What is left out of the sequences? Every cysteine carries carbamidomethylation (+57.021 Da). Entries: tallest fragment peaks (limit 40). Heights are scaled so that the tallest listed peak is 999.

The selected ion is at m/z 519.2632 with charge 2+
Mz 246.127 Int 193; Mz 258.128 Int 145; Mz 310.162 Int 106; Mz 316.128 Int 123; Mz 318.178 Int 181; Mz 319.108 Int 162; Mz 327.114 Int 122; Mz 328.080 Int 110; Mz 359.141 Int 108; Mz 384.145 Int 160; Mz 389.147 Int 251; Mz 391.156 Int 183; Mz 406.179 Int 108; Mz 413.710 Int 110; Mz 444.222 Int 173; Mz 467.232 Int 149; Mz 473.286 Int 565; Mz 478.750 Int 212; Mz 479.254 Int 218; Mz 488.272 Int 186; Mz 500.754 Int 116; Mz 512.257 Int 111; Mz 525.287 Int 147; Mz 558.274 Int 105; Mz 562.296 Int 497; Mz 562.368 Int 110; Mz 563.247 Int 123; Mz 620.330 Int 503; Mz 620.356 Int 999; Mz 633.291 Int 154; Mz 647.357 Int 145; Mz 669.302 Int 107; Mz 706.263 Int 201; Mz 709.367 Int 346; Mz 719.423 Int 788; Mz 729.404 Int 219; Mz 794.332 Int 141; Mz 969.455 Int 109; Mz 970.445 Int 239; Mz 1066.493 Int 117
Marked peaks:
- y4, 473.286
- y5 +F, 620.356
- y6 +V, 719.423
- b3 +GNM(+15.99), 319.108
Interpretation: GNM(+15.99)VFALNR - 90%
PTMs: oxidation on M3
Chemical formula: C44H72N14O13S
Monoisotopic mass: 1036.5124 Da
Mass error: -0.5 ppm
Share of listed intensity explained: 28%
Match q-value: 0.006
From protein: Putative coatomer subunit alpha (SPBPJ4664.04, Q96WV5)
Residues: 582-590
Precursor neutral mass: 1036.512 Da

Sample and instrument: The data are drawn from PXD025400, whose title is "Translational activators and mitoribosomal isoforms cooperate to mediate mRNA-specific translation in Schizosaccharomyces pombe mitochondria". The origin of the sample is Schizosaccharomyces pombe 927. Conditions of this sample: material: mitochondria; extract: anti-cMyc immunoprecipitate. Protein digestion was performed with trypsin. MS used: timsTOF Pro.